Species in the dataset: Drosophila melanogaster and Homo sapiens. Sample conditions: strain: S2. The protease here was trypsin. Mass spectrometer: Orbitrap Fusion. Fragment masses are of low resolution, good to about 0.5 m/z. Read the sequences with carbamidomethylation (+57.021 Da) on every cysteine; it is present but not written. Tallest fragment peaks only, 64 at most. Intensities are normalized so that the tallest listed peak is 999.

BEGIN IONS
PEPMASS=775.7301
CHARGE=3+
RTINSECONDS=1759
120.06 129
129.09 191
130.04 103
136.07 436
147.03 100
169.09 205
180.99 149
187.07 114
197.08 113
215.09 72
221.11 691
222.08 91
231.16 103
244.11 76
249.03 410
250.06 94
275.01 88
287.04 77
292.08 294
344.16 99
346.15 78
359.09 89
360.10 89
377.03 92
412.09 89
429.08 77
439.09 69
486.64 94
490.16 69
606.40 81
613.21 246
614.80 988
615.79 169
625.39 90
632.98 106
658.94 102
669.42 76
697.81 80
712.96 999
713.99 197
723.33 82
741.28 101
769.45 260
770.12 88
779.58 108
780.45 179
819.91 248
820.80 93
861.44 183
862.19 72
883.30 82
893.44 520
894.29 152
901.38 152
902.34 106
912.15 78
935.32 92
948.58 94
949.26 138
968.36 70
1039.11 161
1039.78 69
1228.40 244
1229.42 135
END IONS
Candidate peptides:
- TFYQFTLPVPEELREEAQK, secure
Error: -0.2 ppm
Backbone bonds with an ion: 11 of 18
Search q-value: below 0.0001
Stretches of unproven order: T1-F2, P8-V9, P10-R14
Fragment annotation: F immonium = 120.06, Y immonium = 136.07, y1 = 147.03, a2 = 221.11, b2 = 249.03, y2 = 275.01, y3 = 346.15, b3 = 412.09, y10++ = 614.80, b5-H2O = 669.42, y12++ = 712.96, y13++ = 769.45, y14++ = 819.91, b14++ = 861.44, b7-H2O = 883.30, y15++ = 893.44, b7 = 901.38, b7 M+1 = 902.34, y16-H2O++ = 948.58, y17++ = 1039.11, y10 = 1228.40, y10 M+1 = 1229.42